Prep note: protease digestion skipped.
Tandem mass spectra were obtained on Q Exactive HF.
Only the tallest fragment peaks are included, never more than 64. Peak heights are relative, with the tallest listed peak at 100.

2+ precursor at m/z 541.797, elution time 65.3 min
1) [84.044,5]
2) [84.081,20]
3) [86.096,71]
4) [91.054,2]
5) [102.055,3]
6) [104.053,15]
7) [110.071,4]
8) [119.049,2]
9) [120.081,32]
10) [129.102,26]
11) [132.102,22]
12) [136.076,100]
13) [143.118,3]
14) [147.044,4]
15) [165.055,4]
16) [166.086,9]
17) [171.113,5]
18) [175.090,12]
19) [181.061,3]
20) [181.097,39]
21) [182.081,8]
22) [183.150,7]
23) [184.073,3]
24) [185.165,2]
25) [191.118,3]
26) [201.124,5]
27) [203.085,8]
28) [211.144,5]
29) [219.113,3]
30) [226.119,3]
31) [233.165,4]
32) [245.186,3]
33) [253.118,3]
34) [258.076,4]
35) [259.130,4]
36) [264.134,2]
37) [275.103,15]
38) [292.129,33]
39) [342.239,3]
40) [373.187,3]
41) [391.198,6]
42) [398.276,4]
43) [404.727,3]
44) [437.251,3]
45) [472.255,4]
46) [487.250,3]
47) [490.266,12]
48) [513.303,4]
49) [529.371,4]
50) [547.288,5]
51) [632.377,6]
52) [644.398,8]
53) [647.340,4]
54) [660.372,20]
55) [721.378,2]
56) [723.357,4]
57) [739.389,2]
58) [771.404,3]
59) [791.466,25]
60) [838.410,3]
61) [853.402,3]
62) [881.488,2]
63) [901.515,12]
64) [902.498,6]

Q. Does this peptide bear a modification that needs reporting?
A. Nope.

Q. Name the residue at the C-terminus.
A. It is leucine or isoleucine (L/I).

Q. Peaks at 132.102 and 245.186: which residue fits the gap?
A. The spacing comes out at 113.084. That corresponds to leucine or isoleucine (L/I), residue mass 113.084.

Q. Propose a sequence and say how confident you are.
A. YQFDKVGIL
Certainty: almost certain

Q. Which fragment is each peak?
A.
Q-NH3 immonium: 84.04
K-NH3 immonium: 84.08
L/I immonium: 86.10
F immonium: 120.08
y1: 132.10
Y immonium: 136.08
internal-GI-CO: 143.12
internal-GI: 171.11
y2: 245.19
a2: 264.13
b2-NH3: 275.10
b2: 292.13
b6++: 391.20
internal-KVGI: 398.28
internal-FDKV: 490.27
y5: 529.37
y6: 644.40
y7: 791.47
b7: 838.41
y8-H2O: 901.52
y8-NH3: 902.50

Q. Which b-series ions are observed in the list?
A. b2, b6 and b7.

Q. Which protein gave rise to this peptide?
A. THO complex subunit 5 (THOC5, Q13769, Homo sapiens), residues 420 to 428.

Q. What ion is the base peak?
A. The identity of the m/z 136.076 peak is Y immonium: the immonium ion of tyrosine.

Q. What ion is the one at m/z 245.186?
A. At m/z 245.186: y2, corresponding to the last 2 residues (IL), charge 1+.